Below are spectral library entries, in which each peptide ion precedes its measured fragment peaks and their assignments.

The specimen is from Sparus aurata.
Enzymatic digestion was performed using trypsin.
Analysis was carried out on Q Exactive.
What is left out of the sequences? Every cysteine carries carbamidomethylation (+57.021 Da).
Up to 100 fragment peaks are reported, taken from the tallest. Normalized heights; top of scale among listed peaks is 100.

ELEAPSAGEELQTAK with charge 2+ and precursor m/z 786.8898
110.071 5.9
114.055 8.3
120.081 7.5
129.065 5.5
129.102 20.6 y1-H2O
130.049 3.2
130.086 10.6 y1-NH3
136.075 11.8
141.101 5.2
144.331 3.6
147.112 22.5 y1
148.059 3.2
155.080 4.8
157.096 5.8
167.080 3.8
169.096 4.3
173.091 3.9
175.117 6.7
183.075 4.6
185.091 7.7
187.070 5.2
187.143 5.7
196.449 3.4
197.128 37.6
200.102 3.2
200.138 4.7 y2-H2O
201.086 20.6
212.102 3.1
213.085 4.6
214.153 3.3
215.138 50.0 a2
218.149 18.8 y2
225.122 31.8 b2-H2O
227.101 3.4
228.097 39.3
228.132 4.3
238.117 5.7 int. APS-H2O
242.148 5.8
243.133 29.6 b2
244.091 5.7
256.128 3.9 int. APS
258.106 3.4 int. AGE
258.143 3.3
260.195 5.3
282.894 3.6
296.159 3.4
300.153 3.4
310.138 3.9
313.186 37.1
319.195 5.9 y3
326.169 13.9
329.180 14.1
339.165 3.2
341.180 100.0
344.178 3.9 a3
347.191 23.3
354.164 31.3 b3-H2O
361.242 3.9
371.191 4.3 int. ELQ
372.175 23.3 b3
409.205 3.9
414.198 8.9
425.201 4.8 b4-H2O
429.242 4.8 y4-H2O
440.248 50.7
442.015 3.6
442.189 4.3 int. PSAGE
446.260 14.1
447.255 6.8 y4
455.211 4.4
458.294 4.2
510.254 9.2
527.279 7.2
559.342 3.4
560.340 10.1 y5
565.786 36.4 y11(2+)
569.290 16.2
571.232 3.2 int. PSAGEE
601.302 6.3 y12(2+)
614.833 3.6
665.337 3.2
673.382 5.2
684.315 4.8
689.384 8.0 y6
724.903 3.5
725.399 4.8
812.370 4.8
875.444 23.0 y8
918.446 3.8
946.477 11.2 y9
984.457 4.9
989.489 7.5
1022.580 4.8
1033.510 20.0 y10
1084.490 4.9
1085.488 5.4
1112.545 4.8 y11-H2O
1130.563 82.1 y11
1201.601 12.9 y12
1330.638 4.9 y13
Estimated confidence: 0.99

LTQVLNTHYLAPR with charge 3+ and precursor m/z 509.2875
110.071 84.6 immonium H
112.087 20.6 immonium R-NH3
119.081 17.6
120.080 91.6
129.065 17.8
129.102 69.6
130.086 38.9
136.075 77.8 immonium Y
141.102 12.0
142.122 32.1
143.117 58.6
147.112 61.9
152.106 14.2
155.081 13.2
155.117 15.3
158.091 13.0 y1-NH3
167.081 13.5
169.096 17.7
169.132 15.0
171.112 29.5
173.127 66.2
175.118 100.0 y1
180.112 12.2
181.060 12.2
181.096 18.4
183.075 18.4
183.112 34.4
185.164 27.2
187.107 33.1
187.143 51.2 a2
195.075 11.8
197.127 33.1 b2-H2O
198.086 13.0
200.102 34.9
200.138 46.3
201.122 27.3
208.107 28.2
209.091 26.3
212.102 12.3
215.138 47.0 b2
221.127 25.4
225.097 23.9
225.122 11.7
226.081 14.3
228.133 21.2
230.112 31.1
231.096 12.3
240.097 13.9
243.133 15.3
249.122 12.3
249.158 24.3
255.144 16.8 y2-NH3
260.195 20.9
272.170 34.5 y2
277.153 26.8
294.143 25.0
300.136 15.2
311.169 14.1 int. TQV-H2O
325.185 12.8 b3-H2O
329.180 13.4 int. TQV
339.164 11.8
343.208 24.7 y3
351.201 25.9
378.708 16.9 y6(2+)
385.253 14.0
390.227 17.7
431.905 11.4
454.749 15.7
456.290 29.2 y4
486.253 18.9 y8(2+)
486.289 14.8
492.254 24.2
499.261 46.4
499.763 56.2
502.585 27.3
502.921 39.1
520.268 50.1
532.321 11.8
542.795 30.7 y9(2+)
559.324 50.0
575.783 29.4
584.788 38.7
589.343 40.0
592.330 18.9
613.324 11.8
619.353 53.7 y5
620.308 32.4
629.358 33.3
641.333 26.9
647.356 15.3 y11-H2O(2+)
647.848 29.4 y11-NH3(2+)
649.343 17.1
756.411 36.2 y6
759.439 17.0
767.372 14.3
790.416 28.6
817.461 27.4
857.458 21.7 y7
971.499 40.4 y8
1084.583 28.5 y9
Estimated confidence: 0.99

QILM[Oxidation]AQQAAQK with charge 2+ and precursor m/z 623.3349
86.097 100.0 immonium L/I
101.071 15.9 a1
102.055 7.0
110.071 4.5
129.066 7.5
129.102 21.4 y1-H2O
130.086 10.1 y1-NH3
136.075 16.5
141.102 2.8
145.097 23.0
147.112 17.9 y1
148.060 4.3
155.081 4.5
157.097 3.2
157.133 7.5
169.133 3.0
173.092 59.4
175.118 4.0
180.101 5.4
183.076 5.3
185.092 5.2
185.128 6.5
196.144 8.6
197.128 15.6
200.102 4.6
201.086 17.7
214.154 31.9 a2
224.138 5.2 b2-H2O
226.118 4.4
240.133 5.8
241.154 9.0
242.148 11.5 b2
248.160 4.0
257.159 4.3 y2-H2O
258.144 13.6 y2-NH3
261.126 4.2
263.087 3.7
265.117 11.0
268.128 4.1
268.164 6.1
275.170 5.7 y2
276.154 8.3
286.175 39.3
293.112 8.5
296.159 5.6
328.113 5.0
338.206 12.4 b3-NH3
346.207 8.0 y3
347.192 2.6
357.212 7.0
391.181 4.8
399.197 3.1 int. AQQA
406.207 2.7
417.244 9.3 y4
418.226 3.7
422.201 2.8
444.699 21.1
457.155 4.1
477.278 4.5
480.217 2.6
485.240 6.0 b4-NH3
514.771 3.2
528.275 3.6 y5-NH3
545.302 4.2 y5
573.261 9.5
582.329 5.4
582.822 9.0
585.249 2.8
603.260 26.8
605.816 3.5
613.245 6.1
614.328 13.5 parent-H2O(2+)
617.322 5.3
619.316 4.2
627.344 3.9
656.332 4.1 y6-NH3
673.360 6.1 y6
686.296 2.7
704.307 6.2
718.371 12.2
727.371 3.5 y7-NH3
744.397 17.2 y7
789.408 8.6
791.339 8.5
811.406 2.8 b7-H2O
827.434 7.6 y8-CH4SO
840.469 4.6
870.377 3.5
876.439 6.6
888.391 49.7
891.431 7.4 y8
915.451 3.3
933.460 17.0
940.517 10.6 y9-CH4SO
953.558 5.5
959.428 19.1
998.500 4.3
1004.515 11.1 y9
1046.544 3.8
1072.509 3.5
Estimated confidence: 0.99

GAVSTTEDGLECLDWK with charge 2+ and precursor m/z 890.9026
129.065 9.9 b2
129.102 28.9 y1-H2O
130.086 19.6 y1-NH3
136.075 42.9
141.101 12.0
143.081 9.5
147.112 30.3 y1
157.133 8.7
158.091 9.5
159.091 15.2 immonium W
161.091 9.2
167.081 10.3
169.096 14.0
169.133 62.0
171.075 11.0
175.118 30.9
183.112 17.3
185.091 15.6
185.127 8.9
186.123 22.7
187.107 12.8
189.086 9.1
197.127 44.6
201.122 13.3
212.102 10.6
213.085 8.4
214.117 15.2
217.081 9.6
226.118 8.2
226.153 8.4
228.133 39.5 b3
229.117 8.8
232.139 10.5
240.133 10.3
244.091 8.9
244.164 17.8
254.112 10.3
258.143 9.9
262.084 14.1
273.118 11.7
282.179 10.9
284.159 17.7
297.155 9.9 b4-H2O
299.133 12.0
311.169 59.0
315.165 11.4 b4
329.144 14.8
333.190 37.1 y2
353.179 8.5
375.168 9.4
382.243 16.5
410.238 20.7
442.025 9.5
448.217 17.2 y3
478.265 9.9
480.142 9.1
489.275 12.0
525.266 31.2
561.301 9.2 y4
574.267 13.8
631.287 60.3
638.351 9.7
648.231 14.7
702.325 60.0
721.329 27.8 y5
741.379 8.1
753.372 9.1
767.910 10.4
782.448 53.2
785.826 8.6
799.911 31.7
804.323 8.4
827.423 9.2
842.385 13.4
846.445 100.0
850.369 24.7 y6
858.934 11.5
859.421 17.5
897.479 19.7
935.486 9.0
961.474 46.6
1016.417 8.6
1020.480 32.8 y8
1042.506 10.4
1074.560 23.1
1125.587 33.4
1135.503 31.4 y9
1189.583 76.2
1190.487 15.3
1224.666 9.1
1264.550 18.0 y10
1288.653 26.9
1338.695 24.1
1365.595 31.3 y11
1402.692 39.9
1466.631 20.3 y12
1467.653 13.8
1553.673 11.1 y13
1554.676 15.0 y13 isotope
1768.132 11.2
Estimated confidence: 0.99